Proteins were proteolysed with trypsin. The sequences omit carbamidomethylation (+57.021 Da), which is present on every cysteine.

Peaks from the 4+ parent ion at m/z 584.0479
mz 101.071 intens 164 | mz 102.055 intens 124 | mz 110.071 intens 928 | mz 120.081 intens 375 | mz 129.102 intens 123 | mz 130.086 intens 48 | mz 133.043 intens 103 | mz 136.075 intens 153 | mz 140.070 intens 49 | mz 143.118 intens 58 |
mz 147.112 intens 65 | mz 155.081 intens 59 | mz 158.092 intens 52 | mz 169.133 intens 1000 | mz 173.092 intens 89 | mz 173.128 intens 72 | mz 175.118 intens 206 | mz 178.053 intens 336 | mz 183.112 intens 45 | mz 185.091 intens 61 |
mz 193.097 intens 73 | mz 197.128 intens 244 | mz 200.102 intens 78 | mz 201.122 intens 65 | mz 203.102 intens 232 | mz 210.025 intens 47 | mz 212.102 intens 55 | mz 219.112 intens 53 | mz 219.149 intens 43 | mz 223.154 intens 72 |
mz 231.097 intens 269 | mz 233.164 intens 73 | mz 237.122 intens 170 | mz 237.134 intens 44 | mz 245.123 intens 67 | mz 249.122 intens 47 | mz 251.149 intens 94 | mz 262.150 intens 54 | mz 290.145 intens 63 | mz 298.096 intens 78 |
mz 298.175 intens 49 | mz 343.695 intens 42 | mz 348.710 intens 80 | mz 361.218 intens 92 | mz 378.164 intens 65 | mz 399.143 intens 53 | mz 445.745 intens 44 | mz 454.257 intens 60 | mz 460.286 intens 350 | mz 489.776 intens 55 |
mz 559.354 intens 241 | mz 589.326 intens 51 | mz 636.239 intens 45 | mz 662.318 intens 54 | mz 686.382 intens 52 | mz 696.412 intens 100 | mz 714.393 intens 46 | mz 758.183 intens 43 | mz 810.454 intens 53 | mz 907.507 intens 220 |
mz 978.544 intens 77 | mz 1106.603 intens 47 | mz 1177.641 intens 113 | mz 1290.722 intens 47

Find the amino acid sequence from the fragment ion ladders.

The precursor sits at m/z 584.0479 with charge 4+, so the neutral mass is 2332.162 Da.

y series | from C-terminus | start H2O + H+ (19.018):
y1 175.118: +156.100 = R
y2 262.150: +87.032 = S
y3 361.218: +99.068 = V
y4 460.286: +99.068 = V
y5 559.354: +99.068 = V
y6 696.412: +137.058 = H
y7 810.454: +114.042 = N
y8 907.507: +97.053 = P
y9 978.544: +71.037 = A
y10 1106.603: +128.059 = Q
y11 1177.641: +71.038 = A
y12 1290.722: +113.081 = L/I
MH+ exceeds the last y ion by 1042.45, corresponding to a gap, left open

The b series is read from the N-terminus and starts from a proton (1.007):
b2 197.128: +196.121 = a gap that may be P + V (this step gives no order)
b3 298.175: +101.047 = T

The complement of y 1290.722 lies 745.28 from b 298.175: a gap, left open

Result: <gap 196.121>T<gap 745.28>LAQAPNHVVVSR, incomplete where a mass is shown. L stands for leucine or isoleucine, which have the same mass.

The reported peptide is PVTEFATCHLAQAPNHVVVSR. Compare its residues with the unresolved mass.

Gap 196.121 -> PV (196.121)
Gap 745.28 -> EFATC[+57.0215]H (745.285)
Whole peptide: calculated 2332.175 Da, measured 2332.162.

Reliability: 0.99
Matched peaks: {"101.07": "immonium Q", "102.06": "immonium E", "110.07": "immonium H", "120.08": "immonium F", "133.04": "immonium C(cam)", "155.08": "internal-AT-H2O", "158.09": "y1-NH3", "169.13": "a2", "173.09": "internal-AT", "173.13": "internal-VT-CO", "175.12": "y1", "183.11": "internal-VT-H2O", "197.13": "b2", "200.10": "internal-AQ", "201.12": "internal-VT", "203.10": "internal-TE-CO", "212.10": "internal-PN", "219.11": "internal-FA", "223.15": "internal-HL-CO", "231.10": "internal-TE", "237.13": "internal-HV", "245.12": "y2-NH3", "251.15": "internal-HL", "262.15": "y2", "298.10": "internal-CH", "298.18": "b3", "348.71": "y6++", "361.22": "y3", "378.16": "internal-TEF", "399.14": "internal-TCH", "445.75": "y8-NH3++", "454.26": "y8++", "460.29": "y4", "489.78": "y9++", "559.35": "y5", "589.33": "y11++", "696.41": "y6", "714.39": "y13++", "810.45": "y7", "907.51": "y8", "978.54": "y9", "1106.60": "y10", "1177.64": "y11", "1290.72": "y12"}